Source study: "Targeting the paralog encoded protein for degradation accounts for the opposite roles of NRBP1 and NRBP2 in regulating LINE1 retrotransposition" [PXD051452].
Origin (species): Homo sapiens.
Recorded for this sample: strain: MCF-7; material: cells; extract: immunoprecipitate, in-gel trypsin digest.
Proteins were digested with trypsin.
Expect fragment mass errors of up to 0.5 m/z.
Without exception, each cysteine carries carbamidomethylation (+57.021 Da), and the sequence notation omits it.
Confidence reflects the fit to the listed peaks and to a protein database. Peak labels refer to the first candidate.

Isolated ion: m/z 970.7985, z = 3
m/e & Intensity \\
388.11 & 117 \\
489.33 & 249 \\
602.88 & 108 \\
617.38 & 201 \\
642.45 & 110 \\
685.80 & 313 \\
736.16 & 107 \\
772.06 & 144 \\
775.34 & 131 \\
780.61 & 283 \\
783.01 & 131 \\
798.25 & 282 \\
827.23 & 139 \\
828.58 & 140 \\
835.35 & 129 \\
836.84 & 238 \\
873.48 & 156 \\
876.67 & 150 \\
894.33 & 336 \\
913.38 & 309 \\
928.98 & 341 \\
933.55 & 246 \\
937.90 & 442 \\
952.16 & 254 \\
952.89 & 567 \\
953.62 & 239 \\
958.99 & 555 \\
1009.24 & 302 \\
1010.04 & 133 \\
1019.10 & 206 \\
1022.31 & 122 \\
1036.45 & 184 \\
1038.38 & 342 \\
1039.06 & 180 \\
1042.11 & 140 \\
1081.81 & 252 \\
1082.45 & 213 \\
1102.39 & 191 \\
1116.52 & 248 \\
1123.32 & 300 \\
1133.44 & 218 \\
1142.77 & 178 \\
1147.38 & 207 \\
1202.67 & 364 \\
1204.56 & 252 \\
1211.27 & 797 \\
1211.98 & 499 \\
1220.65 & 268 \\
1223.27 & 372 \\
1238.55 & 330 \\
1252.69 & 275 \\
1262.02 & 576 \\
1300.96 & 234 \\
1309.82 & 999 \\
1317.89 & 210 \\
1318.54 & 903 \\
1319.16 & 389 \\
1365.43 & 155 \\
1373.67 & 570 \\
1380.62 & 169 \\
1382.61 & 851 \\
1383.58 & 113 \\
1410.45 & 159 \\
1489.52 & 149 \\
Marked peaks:
- b24-H2O++, 1309.82
- b24++, 1318.54
- b25++, 1382.61
- b23++, 1262.02
- b12, 1373.67
- b22++, 1211.98
- b17++, 937.90
- b22-H2O++, 1202.67
- b19++, 1038.38
- b17-H2O++, 928.98
- b16++, 894.33
- y11, 1238.55
- y10, 1123.32
- b14++, 780.61
- y15++, 798.25
- y11-H2O, 1220.65
- b20++, 1081.81
- y4, 489.33
- b15++, 836.84
- b21++, 1147.38
- y5, 617.38
- y9, 1036.45
- y21++, 1142.77
- b7, 827.23
- y7, 835.35
- y3, 388.11
Sequence: RLLEDGE[+14.0157]DFNLGDALDSSNSMQTIQK
How sure: outside chance, 35%
Alternative assignments: RLLE[+14.0157]DGEDFNLGDALDSSNSMQTIQK (outside chance, 25%); RLLED[+14.0157]GEDFNLGDALDSSNSMQTIQK (outside chance, 10%); R[+14.0157]LLEDGEDFNLGDALDSSNSMQTIQK (outside chance, 10%); something else (outside chance, 20%)
Localization is not certain.